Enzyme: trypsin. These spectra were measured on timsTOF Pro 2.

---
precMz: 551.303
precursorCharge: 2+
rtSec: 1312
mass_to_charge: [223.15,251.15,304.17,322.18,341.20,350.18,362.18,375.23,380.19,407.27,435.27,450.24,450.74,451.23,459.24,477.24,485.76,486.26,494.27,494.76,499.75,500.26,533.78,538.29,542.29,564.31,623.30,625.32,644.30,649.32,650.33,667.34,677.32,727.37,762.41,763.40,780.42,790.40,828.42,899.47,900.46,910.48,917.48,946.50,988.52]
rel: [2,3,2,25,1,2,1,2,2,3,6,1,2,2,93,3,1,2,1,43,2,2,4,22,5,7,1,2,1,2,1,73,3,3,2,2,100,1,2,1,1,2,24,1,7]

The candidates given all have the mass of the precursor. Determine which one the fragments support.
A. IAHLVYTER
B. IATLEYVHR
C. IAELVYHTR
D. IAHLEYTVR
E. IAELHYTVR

D. Count of matched b and y ions: 8 for A, 4 for B, 4 for C, 13 for D and 9 for E.

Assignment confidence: 99%
Peak identities:
m/z 780.42: y6
m/z 459.24: y7++
m/z 667.34: y5
m/z 494.76: y8++
m/z 322.18: b3
m/z 917.48: y7
m/z 538.29: y4
m/z 988.52: y8
m/z 564.31: b5
m/z 435.27: b4
m/z 542.29: precursor-H2O++
m/z 251.15: internal HL
m/z 407.27: a4
m/z 727.37: b6
m/z 223.15: internal HL-CO
m/z 451.23: internal AHLE
m/z 304.17: b3-H2O
m/z 649.32: y5-H2O
m/z 375.23: y3
m/z 380.19: internal HLE
m/z 762.41: y6-H2O
m/z 763.40: y6-NH3
m/z 828.42: b7
m/z 362.18: internal HLE-H2O
m/z 450.24: y7-H2O++
m/z 900.46: y7-NH3
m/z 485.76: y8-H2O++
m/z 899.47: y7-H2O